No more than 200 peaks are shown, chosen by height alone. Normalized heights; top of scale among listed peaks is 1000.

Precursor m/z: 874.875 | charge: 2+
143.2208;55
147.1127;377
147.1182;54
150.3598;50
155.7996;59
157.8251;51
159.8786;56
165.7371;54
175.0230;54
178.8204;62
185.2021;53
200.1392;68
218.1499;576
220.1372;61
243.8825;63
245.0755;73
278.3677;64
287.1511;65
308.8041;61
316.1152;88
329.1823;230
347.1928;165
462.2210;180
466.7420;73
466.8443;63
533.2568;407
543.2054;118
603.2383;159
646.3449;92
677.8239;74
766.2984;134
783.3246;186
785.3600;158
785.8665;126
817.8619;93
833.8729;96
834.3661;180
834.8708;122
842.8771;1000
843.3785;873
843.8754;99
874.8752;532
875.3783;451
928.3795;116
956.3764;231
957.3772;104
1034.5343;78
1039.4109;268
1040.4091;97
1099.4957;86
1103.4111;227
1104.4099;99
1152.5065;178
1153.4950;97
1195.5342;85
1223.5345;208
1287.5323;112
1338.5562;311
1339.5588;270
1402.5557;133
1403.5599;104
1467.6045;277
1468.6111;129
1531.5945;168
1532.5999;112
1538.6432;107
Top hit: DSERDYW[Trp->Kynurenin]M[Oxidation]IADEAK
Estimated confidence: good, 90%
Calculated monoisotopic mass: 1747.7359 Da
Taxon: Flavobacterium johnsoniae
Observed mass: 1747.735 Da
Peak labels: 147.1127 is y1, 200.1392 is y2-H2O, 218.1499 is y2, 245.0755 is int. DE, 316.1152 is int. ADE, 329.1823 is y3-H2O, 347.1928 is y3, 462.2210 is y4, 533.2568 is y5, 543.2054 is b8-H2O(2+), 603.2383 is b5, 646.3449 is y6, 766.2984 is b6, 842.8771 is precursor-CH4SO(2+), 843.3785 is precursor-CH4SO(2+) 13C, 843.8754 is precursor-CH4SO(2+) 13C2, 874.8752 is precursor(2+), 875.3783 is precursor(2+) 13C, 928.3795 is a7, 956.3764 is b7, 957.3772 is b7 13C, 1039.4109 is b8-CH4SO, 1040.4091 is b8-CH4SO 13C, 1103.4111 is b8, 1104.4099 is b8 13C, 1223.5345 is b10-CH4SO, 1287.5323 is b10, 1338.5562 is b11-CH4SO, 1339.5588 is b11-CH4SO 13C, 1402.5557 is b11, 1403.5599 is b11 13C, 1467.6045 is b12-CH4SO, 1468.6111 is b12-CH4SO 13C, 1531.5945 is b12, 1532.5999 is b12 13C, 1538.6432 is b13-CH4SO

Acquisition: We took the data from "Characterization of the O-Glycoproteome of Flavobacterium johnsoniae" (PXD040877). Taxon: Flavobacterium johnsoniae UW101. Cleavage enzyme: trypsin. Tandem mass spectra were obtained on Orbitrap Fusion Lumos.